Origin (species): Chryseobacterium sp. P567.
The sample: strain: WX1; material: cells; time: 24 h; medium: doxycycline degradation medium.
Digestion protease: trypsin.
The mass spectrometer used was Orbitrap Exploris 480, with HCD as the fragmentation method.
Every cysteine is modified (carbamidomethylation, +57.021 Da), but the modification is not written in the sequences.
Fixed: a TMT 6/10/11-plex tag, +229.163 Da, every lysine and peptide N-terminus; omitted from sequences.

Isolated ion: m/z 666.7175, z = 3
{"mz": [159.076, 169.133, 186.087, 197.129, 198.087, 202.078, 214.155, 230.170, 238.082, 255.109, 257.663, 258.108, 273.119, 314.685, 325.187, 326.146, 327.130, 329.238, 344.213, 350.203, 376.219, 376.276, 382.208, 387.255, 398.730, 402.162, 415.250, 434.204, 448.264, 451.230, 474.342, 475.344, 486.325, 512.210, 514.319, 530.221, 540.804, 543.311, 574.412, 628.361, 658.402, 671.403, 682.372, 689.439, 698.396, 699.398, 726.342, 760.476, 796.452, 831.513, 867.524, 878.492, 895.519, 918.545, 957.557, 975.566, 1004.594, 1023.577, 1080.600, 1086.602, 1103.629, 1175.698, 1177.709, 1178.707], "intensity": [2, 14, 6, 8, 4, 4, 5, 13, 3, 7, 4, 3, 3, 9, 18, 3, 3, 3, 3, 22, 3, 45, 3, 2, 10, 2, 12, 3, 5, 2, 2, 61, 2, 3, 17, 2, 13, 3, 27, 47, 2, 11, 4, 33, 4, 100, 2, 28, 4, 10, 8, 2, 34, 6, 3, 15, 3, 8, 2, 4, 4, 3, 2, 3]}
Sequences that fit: {"NAVNAPVQGSAADVVK": 0.99}
Mods: only the fixed ones; Precursor mass error: -0.2 ppm; Cleavages seen: 15 of 15
Marked peaks: 159.076 is int SA; 169.133 is int PV-CO; 186.087 is int NA; 197.129 is int PV; 230.170 is tag ion; 255.109 is int QGS-H2O; 258.108 is int AAD; 273.119 is int QGS; 325.187 is int PVQ; 344.213 is b1; 376.276 is y1; 382.208 is int VNAP; 387.255 is a2; 415.250 is b2; 475.344 is y2; 486.325 is a3; 514.319 is b3; 543.311 is y9-H2O++; 574.412 is y3; 628.361 is b4; 671.403 is a5; 682.372 is b5-NH3; 689.439 is y4; 699.398 is b5; 760.476 is y5; 796.452 is b6; 831.513 is y6; 867.524 is a7; 878.492 is b7-NH3; 895.519 is b7; 918.545 is y7; 957.557 is y8-H2O; 975.566 is y8; 1023.577 is b8; 1080.600 is b9; 1086.602 is y9-NH3; 1103.629 is y9